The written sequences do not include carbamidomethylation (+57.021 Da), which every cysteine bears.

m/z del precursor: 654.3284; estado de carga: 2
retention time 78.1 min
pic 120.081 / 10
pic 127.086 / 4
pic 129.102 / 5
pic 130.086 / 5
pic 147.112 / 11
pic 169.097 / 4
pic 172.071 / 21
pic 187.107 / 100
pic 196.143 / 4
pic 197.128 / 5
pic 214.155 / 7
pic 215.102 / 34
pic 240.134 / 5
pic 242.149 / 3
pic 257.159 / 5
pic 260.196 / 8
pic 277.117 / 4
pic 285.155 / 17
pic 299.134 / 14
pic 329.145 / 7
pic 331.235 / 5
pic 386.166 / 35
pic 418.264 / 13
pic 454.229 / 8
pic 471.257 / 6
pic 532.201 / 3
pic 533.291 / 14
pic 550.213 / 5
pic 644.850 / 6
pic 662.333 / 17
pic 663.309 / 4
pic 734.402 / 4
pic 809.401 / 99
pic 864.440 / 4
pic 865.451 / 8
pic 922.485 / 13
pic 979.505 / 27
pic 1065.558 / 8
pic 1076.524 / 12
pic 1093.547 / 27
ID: DVNGIFEDSALK
ID confidence: 0.99
PTMs: none | Molecular formula: C57H90N14O21 | Precursor mass error: +1.3 ppm | Intensity explained: 82% | Bond coverage: 10 of 11 | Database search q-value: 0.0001 | Order not fixed by the main ion series: D1-V2
Peaks accounted for: 120.081 immonium F | 129.102 y1-H2O | 130.086 y1-NH3 | 147.112 y1 | 172.071 internal NG | 187.107 a2 | 215.102 b2 | 260.196 y2 | 277.117 internal FE | 285.155 internal NGI | 329.145 b3 | 331.235 y3 | 386.166 b4 | 418.264 y4 | 533.291 y5 | 662.333 y6 | 809.401 y7 | 922.485 y8 | 979.505 y9 | 1076.524 y10-NH3 | 1093.547 y10

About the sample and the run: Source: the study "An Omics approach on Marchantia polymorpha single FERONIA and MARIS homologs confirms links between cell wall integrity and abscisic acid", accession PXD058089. Material from Marchantia polymorpha was analysed. Sample details: run type: fraction series; material: thallus with rhizoids; pooled conditions: Tak-1, Tak-2, Mpfer-1, Mpmri-1; extract: strong cation exchange fractionation; fraction: SCX fraction 5. Digestion protease: trypsin. How were the spectra acquired? On Q Exactive Plus, using HCD.